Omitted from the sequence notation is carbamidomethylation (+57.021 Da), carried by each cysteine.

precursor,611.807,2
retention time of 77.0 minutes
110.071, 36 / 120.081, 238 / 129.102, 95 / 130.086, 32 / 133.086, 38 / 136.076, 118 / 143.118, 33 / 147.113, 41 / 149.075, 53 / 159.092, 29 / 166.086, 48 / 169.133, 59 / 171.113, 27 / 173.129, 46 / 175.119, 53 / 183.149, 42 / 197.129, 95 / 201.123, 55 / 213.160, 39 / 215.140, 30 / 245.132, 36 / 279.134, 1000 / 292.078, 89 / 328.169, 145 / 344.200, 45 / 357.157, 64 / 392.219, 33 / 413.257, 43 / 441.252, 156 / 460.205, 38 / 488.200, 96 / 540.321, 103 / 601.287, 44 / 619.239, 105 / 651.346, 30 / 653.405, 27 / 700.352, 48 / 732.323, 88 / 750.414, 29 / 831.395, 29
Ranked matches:
1) MCPVMIVLPY: 99%
Monoisotopic mass: 1221.5960 Da | Share of listed intensity explained: 68% | Neutral mass: 1221.599 Da | Peptide ends: one end was not made by the enzyme
Matched peaks:
- 279.134: y2
- 441.252: PVMI internal
- 328.169: PVM internal
- 136.076: imm(Y)
- 619.239: b5
- 540.321: PVMIV internal
- 488.200: b4
- 197.129: PV internal
- 292.078: b2
- 732.323: b6
- 357.157: CPV internal
- 169.133: PV-CO internal
- 344.200: VMI internal
- 213.160: IV internal
- 460.205: a4
- 245.132: MI internal
- 392.219: y3
- 831.395: b7
- 653.405: PVMIVL internal

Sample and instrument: The enzyme used for digestion was trypsin. The fragmentation method was HCD, and the measurements were made on Orbitrap Exploris 480.